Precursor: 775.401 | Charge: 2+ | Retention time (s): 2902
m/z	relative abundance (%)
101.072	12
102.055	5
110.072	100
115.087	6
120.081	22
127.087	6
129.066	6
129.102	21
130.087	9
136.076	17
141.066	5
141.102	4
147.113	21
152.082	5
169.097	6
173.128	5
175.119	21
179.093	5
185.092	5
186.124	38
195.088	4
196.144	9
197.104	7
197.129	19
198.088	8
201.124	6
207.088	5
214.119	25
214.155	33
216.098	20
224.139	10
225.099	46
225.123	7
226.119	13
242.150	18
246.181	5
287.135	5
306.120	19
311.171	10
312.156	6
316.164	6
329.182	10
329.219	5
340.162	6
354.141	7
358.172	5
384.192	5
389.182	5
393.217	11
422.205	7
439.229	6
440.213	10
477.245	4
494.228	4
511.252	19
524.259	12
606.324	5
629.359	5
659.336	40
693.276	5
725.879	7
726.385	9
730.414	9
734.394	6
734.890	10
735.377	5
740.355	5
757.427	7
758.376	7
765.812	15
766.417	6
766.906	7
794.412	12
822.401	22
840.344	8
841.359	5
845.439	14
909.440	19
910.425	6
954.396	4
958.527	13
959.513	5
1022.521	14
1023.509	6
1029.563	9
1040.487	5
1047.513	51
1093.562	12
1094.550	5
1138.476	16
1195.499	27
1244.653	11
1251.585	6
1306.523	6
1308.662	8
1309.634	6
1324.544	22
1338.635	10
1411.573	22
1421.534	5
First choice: QLSQALDTSNVM[+15.9949]VK
Certainty: 0.99
Modifications: oxidation on M12
Molecular formula: C64H112N18O24S
Intensity explained: 29%
Backbone bonds with an ion: 10 of 13
Residues the ladder does not order: Q1-L2, T8-S9, N10-V11
Matched peaks: 147.113 y1 +K; 246.181 y2 +V; 393.217 y3 +M[+15.9949]; 606.324 y5 +NV; 794.412 y7 +TS; 909.440 y8 +D; 1022.521 y9 +L; 1093.562 y10 +A; 1308.662 y12 +SQ; 242.150 b2 +QL; 329.182 b3 +S; 129.102 y1-H2O; 130.087 y1-NH3; 329.219 y3-CH4SO; 629.359 y6-CH4SO; 730.414 y7-CH4SO; 845.439 y8-CH4SO; 958.527 y9-CH4SO; 1029.563 y10-CH4SO; 1244.653 y12-CH4SO; 224.139 b2-H2O; 225.123 b2-NH3; 311.171 b3-H2O; 312.156 b3-NH3; 439.229 b4-H2O; 440.213 b4-NH3; 511.252 b5-NH3; 101.072 a1; 214.155 a2; 287.135 SQA internal

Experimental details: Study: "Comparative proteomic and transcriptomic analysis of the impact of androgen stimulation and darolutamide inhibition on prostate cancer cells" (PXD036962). Sample origin: Homo sapiens. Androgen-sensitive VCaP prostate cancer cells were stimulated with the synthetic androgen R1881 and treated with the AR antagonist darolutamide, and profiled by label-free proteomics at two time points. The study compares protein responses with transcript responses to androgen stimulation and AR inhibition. Conditions of this sample: strain: VCaP; material: prostate cancer cell line. Digestion protease: trypsin. Recorded with HCD fragmentation (instrument: Q Exactive Plus).